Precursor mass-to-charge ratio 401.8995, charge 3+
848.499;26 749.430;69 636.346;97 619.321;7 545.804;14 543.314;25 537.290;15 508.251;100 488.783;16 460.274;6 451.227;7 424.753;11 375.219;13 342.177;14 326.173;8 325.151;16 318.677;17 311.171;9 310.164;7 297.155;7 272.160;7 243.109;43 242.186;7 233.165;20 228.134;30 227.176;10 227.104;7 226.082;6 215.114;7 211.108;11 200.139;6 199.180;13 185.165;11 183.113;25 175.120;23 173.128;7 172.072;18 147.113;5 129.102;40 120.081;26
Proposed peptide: LNGAVIKGFER
Reliability: almost certain, 99%
Alternatives: none
Mods: none | Formula: C54H90N16O15 | Monoisotopic mass: 1202.6772 Da | Precursor error: -0.4 ppm | Intensity explained: 72% | Backbone bonds with an ion: 9 of 10
Annotated peaks:
mz,ion
120.081,imm(F)
172.072,int(NG)
175.120,y1
200.139,a2
211.108,b2-NH3
228.134,b2
242.186,int(IK)
243.109,int(NGA)
310.164,y5-NH3²⁺
318.677,y5²⁺
342.177,int(NGAV)
375.219,y6²⁺
424.753,y7²⁺
451.227,y3
460.274,y8²⁺
488.783,y9²⁺
508.251,y4
537.290,y10-NH3²⁺
545.804,y10²⁺
619.321,y5-NH3
636.346,y5
749.430,y6
848.499,y7

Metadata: Sample details: run type: standard. Tandem mass spectra were obtained by HCD. The peptides are synthetic standards.